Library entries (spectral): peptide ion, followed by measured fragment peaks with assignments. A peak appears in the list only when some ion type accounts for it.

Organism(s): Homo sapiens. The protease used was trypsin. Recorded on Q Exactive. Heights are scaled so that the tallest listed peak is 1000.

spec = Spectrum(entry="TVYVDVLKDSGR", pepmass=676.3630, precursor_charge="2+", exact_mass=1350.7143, ions=[(112.087, 19, "immonium R-NH3"), (136.076, 476, "immonium Y"), (158.092, 26, "y1-NH3"), (173.128, 1000, "a2"), (175.119, 118, "y1"), (183.112, 13, "b2-H2O"), (201.123, 648, "b2"), (232.140, 32, "y2"), (235.144, 238, "int(VY-CO)"), (242.186, 25, "int(LK)"), (263.138, 122, "int(VY)"), (302.146, 15, "y3-NH3"), (314.169, 26, "int(VDV)"), (319.171, 813, "y3"), (346.176, 23, "b3-H2O"), (357.213, 15, "int(LKD)"), (364.186, 340, "b3"), (378.165, 202, "int(YVD)"), (387.727, 30, "y7++"), (417.172, 30, "y4-NH3"), (434.199, 191, "y4"), (435.262, 17, "a4"), (445.240, 107, "y8++"), (463.255, 31, "b4"), (477.235, 48, "int(VYVD)"), (494.774, 108, "y9++"), (560.271, 39, "b5-H2O"), (562.294, 250, "y5"), (576.306, 459, "y10++"), (578.281, 61, "b5"), (625.838, 43, "y11++"), (657.371, 25, "y6-H2O"), (658.353, 91, "y6-NH3"), (774.445, 230, "y7"), (871.462, 14, "y8-H2O"), (872.453, 29, "y8-NH3"), (889.472, 539, "y8"), (988.541, 275, "y9"), (1033.556, 22, "b9"), (1134.582, 14, "y10-NH3"), (1151.604, 397, "y10")])
Assignment confidence: 0.99